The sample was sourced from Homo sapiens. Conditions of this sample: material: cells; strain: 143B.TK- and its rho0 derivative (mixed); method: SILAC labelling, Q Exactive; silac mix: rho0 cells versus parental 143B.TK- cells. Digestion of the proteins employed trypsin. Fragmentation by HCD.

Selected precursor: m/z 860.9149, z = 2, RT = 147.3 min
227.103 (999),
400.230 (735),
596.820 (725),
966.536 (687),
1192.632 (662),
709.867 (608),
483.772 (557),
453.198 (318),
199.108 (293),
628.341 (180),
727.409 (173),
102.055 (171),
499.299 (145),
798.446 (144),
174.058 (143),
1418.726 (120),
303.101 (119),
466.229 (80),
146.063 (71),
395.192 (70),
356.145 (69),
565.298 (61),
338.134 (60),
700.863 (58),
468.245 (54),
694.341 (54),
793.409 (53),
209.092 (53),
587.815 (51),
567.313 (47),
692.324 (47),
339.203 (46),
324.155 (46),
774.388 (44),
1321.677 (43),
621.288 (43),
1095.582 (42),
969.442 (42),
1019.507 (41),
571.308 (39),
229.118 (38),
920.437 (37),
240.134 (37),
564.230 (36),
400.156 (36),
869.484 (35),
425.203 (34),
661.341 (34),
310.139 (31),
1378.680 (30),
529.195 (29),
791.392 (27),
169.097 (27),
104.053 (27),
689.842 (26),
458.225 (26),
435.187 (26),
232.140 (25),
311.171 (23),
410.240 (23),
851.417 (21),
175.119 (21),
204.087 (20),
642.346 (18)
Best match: [+42.0106]-MEPEPEPAAVEVPAGR
Chance of being right: 99%
Monoisotopic mass: 1719.8138 Da | Matched intensity: 92% | Protein's organism: Homo sapiens | Measured neutral mass: 1719.815 Da
Fragment matches:
| m/z | ion |
|---|---|
| 175.119 | y1+ |
| 232.140 | y2+ |
| 400.230 | y4+ |
| 499.299 | y5+ |
| 628.341 | y6+ |
| 727.409 | y7+ |
| 798.446 | y8+ |
| 869.484 | y9+ |
| 966.536 | y10+ |
| 483.772 | y10++ |
| 1095.582 | y11+ |
| 1192.632 | y12+ |
| 596.820 | y12++ |
| 1321.677 | y13+ |
| 661.341 | y13++ |
| 1418.726 | y14+ |
| 709.867 | y14++ |
| 774.388 | y15++ |
| 174.058 | b1+ |
| 303.101 | b2+ |
| 400.156 | b3+ |
| 529.195 | b4+ |
| 587.815 | y12-H2O++ |
| 700.863 | y14-H2O++ |
| 146.063 | a1+ |
| 169.097 | internal PA |
| 199.108 | internal EP-CO |
| 209.092 | internal EP-H2O |
| 227.103 | internal EP |
| 229.118 | internal VE |
| 240.134 | internal PAA |
| 324.155 | internal PEP |
| 338.134 | internal EPE-H2O |
| 339.203 | internal PAAV |
| 356.145 | internal EPE |
| 395.192 | internal PEPA |
| 453.198 | internal EPEP |
| 466.229 | internal PEPAA |
| 468.245 | internal PAAVE |
| 565.298 | internal PEPAAV |
| 567.313 | internal PAAVEV |
| 621.288 | internal PEPEPA |
| 102.055 | imm. E |
| 104.053 | imm. M |